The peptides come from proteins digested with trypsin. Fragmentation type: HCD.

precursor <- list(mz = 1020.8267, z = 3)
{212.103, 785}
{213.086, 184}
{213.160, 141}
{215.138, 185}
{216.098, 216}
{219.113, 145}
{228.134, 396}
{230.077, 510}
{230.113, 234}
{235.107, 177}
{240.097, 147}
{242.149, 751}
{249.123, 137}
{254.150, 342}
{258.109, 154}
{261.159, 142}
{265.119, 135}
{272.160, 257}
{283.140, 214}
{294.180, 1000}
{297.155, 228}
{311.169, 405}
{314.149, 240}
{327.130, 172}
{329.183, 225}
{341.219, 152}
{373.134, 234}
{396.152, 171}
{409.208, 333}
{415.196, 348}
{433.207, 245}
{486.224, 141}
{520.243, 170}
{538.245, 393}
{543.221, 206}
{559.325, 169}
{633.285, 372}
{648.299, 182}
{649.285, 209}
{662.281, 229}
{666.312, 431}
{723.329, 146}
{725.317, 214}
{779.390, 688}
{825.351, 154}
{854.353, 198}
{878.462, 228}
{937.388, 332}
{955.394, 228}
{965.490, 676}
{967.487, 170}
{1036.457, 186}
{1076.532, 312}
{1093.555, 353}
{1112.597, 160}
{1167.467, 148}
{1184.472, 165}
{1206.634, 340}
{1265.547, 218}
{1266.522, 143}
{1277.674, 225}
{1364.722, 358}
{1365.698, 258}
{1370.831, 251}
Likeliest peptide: NDPSFTYEETVQTAISALQSVLQEDFK [confident]
Chemical formula: C135H206N32O49
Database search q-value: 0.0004
Precursor neutral mass: 3059.458 Da
Order taken from the database: N1-D2, S4-T6, E8-T10, V11-I15, F26-K27
Identified fragments: QT-H2O internal 212.103, DP internal 213.086, VL internal 213.160, QS internal 216.098, VQ internal 228.134, b_2 230.077, QT internal 230.113, SF internal 235.107, QE-H2O internal 240.097, LQ internal 242.149, FT internal 249.123, AIS-H2O internal 254.150, QE internal 258.109, TY internal 265.119, AIS internal 272.160, y_2 294.180, TVQ-H2O internal 311.169, b_3 327.130, TVQ internal 329.183, VLQ internal 341.219, QED internal 373.134, b_4-H2O 396.152, y_3 409.208, PSFT internal 433.207, y_4-H2O 520.243, y_4 538.245, b_5-H2O 543.221, y_5-H2O 648.299, y_5-NH3 649.285, b_6 662.281, y_5 666.312, PSFTYE internal 725.317, y_6 779.390, b_7 825.351, y_7 878.462, y_8 965.490, y_9-NH3 1076.532, y_9 1093.555, b_10-NH3 1167.467, b_10 1184.472, y_10 1206.634, b_11-H2O 1265.547, b_11-NH3 1266.522, y_11 1277.674, y_12 1364.722